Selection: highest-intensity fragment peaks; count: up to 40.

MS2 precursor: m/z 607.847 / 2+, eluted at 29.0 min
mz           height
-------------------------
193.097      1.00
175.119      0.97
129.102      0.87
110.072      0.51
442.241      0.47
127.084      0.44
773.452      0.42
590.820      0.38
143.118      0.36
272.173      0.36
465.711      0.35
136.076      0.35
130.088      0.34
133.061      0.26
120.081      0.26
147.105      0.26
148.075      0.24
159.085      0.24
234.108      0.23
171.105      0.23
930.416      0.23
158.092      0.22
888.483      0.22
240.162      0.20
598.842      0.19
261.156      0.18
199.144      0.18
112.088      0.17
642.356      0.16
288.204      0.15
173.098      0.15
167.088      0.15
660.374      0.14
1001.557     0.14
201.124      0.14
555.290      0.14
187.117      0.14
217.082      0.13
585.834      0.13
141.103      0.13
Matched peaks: 175.119 (y1) | 442.241 (b3) | 773.452 (y7) | 158.092 (y1-NH3) | 888.483 (y8) | 598.842 (parent-H2O 2+) | 112.088 (imm. R-NH3) | 642.356 (b5) | 288.204 (y2) | 660.374 (y6) | 1001.557 (y9)
Likeliest peptide: [Carbamidomethyl]-RIDISPSTLR
Confidence: 0.90
Modified residues: carbamidomethylation on the N-terminus | Molecular formula: C51H91N17O17 | Theoretical neutral mass: 1213.6779 Da | Matched intensity: 27% | From protein: Bcl-2-associated transcription factor 1 (BCLAF1, Q9NYF8) | Precursor neutral mass: 1213.679 Da | Order not shown by the fragments: P6-T8

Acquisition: The biological source of the sample is Homo sapiens. Sample details: strain: U2OS; material: cells; genotype: stable expression of 3xFlag-tagged C3orf33; treatment: anti-Flag affinity purification; medium: DMEM high glucose with 10% FBS; extract: anti-Flag bead eluate (3xFlag peptide competition). The digest was prepared with trypsin. Source instrument: Q Exactive.